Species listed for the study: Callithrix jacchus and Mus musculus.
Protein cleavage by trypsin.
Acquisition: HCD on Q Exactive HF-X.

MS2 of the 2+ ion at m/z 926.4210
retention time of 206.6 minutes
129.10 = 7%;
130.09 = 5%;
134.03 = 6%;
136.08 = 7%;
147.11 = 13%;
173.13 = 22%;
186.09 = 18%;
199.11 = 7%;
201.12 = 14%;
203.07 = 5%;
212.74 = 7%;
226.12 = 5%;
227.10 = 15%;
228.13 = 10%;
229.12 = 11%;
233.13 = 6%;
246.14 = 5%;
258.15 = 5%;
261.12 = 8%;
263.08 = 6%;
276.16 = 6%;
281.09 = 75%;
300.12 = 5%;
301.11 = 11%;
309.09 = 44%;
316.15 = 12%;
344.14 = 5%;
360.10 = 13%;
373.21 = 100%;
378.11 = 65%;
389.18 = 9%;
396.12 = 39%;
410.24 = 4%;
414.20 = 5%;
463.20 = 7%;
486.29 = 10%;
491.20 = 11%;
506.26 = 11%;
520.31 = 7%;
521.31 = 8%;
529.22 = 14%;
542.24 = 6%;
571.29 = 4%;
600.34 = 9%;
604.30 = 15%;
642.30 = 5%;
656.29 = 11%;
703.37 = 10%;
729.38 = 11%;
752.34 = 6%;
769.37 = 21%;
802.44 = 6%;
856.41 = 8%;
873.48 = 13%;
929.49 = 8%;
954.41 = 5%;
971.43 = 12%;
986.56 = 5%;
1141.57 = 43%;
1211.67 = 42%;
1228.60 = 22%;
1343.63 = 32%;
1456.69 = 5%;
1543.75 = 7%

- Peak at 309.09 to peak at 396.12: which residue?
  They sit 87.03 apart, and that matches serine (S) (residue mass 87.03).

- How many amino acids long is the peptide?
  Residues: 16.

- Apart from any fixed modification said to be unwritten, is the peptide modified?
  Affirmative: carboxymethylation on C1.

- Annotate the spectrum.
  - 129.10: y1-H2O
- 130.09: y1-NH3
- 134.03: a1
- 147.11: y1
- 173.13: internal-SI-CO
- 199.11: internal-PE-CO
- 201.12: internal-SI
- 203.07: internal-DS
- 227.10: internal-PE
- 228.13: internal-NI
- 229.12: internal-ID
- 258.15: y2-H2O
- 276.16: y2
- 281.09: a2
- 300.12: internal-DSP
- 309.09: b2
- 316.15: internal-SID
- 373.21: y3
- 378.11: b3-H2O
- 396.12: b3
- 486.29: y4
- 491.20: b4-H2O
- 542.24: internal-PDSLE
- 571.29: y10²⁺
- 600.34: y5
- 656.29: internal-PDSLEN
- 729.38: y6
- 929.49: y8
- 1141.57: y10
- 1228.60: y11
- 1343.63: y12
- 1543.75: y14

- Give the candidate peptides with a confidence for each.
  C(cm)FSIDSPDSLENIPEK
ID confidence: 99%

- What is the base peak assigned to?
  The ion y3 gives the peak at m/z 373.21; it corresponds to the last 3 residues (PEK), charge 1+.

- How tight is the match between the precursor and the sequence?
  The error is +1.6 ppm relative to the theoretical m/z of 926.4195.

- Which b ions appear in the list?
  b2 and b3.